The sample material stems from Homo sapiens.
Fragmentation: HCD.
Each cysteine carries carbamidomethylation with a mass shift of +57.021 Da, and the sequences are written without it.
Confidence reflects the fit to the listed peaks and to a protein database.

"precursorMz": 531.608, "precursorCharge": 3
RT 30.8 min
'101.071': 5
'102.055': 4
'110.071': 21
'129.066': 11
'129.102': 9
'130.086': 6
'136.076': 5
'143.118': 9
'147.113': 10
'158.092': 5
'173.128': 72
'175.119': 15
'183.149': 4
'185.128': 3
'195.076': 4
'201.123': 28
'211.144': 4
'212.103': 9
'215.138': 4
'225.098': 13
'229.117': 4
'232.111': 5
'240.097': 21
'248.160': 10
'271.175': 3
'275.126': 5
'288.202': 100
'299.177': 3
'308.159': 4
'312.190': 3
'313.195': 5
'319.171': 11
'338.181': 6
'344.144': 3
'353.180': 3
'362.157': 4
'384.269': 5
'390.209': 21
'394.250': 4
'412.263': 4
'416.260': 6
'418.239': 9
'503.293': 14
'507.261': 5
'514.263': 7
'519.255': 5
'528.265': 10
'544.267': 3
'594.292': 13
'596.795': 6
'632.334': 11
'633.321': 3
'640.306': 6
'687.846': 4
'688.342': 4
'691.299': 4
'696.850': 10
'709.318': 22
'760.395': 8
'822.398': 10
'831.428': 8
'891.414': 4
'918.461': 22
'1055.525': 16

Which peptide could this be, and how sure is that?
1. SLLSHHSAQELAGSR (99%)

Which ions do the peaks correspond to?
{"y1": 175.119, "y3": 319.171, "y4": 390.209, "y5": 503.293, "y6": 632.334, "y7": 760.395, "y8": 831.428, "y9": 918.461, "y10": 1055.525, "y10 2+": 528.265, "y11 2+": 596.795, "y12 2+": 640.306, "y13 2+": 696.850, "b2": 201.123, "b6 2+": 338.181, "y1-NH3": 158.092, "y6-NH3 2+": 308.159, "y10-H2O 2+": 519.255, "y13-H2O 2+": 687.846, "y13-NH3 2+": 688.342, "a2": 173.128, "internal-AG": 129.066, "internal-LA": 185.128, "internal-SH": 225.098, "internal-HH": 275.126, "internal-SHH-H2O": 344.144, "internal-SHH": 362.157, "imm. Q": 101.071, "imm. E": 102.055, "imm. H": 110.071}

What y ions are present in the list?
y1, y3, y4, y5, y6, y7, y8, y9, y10, y11, y12 and y13.

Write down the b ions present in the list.
b2 and b6.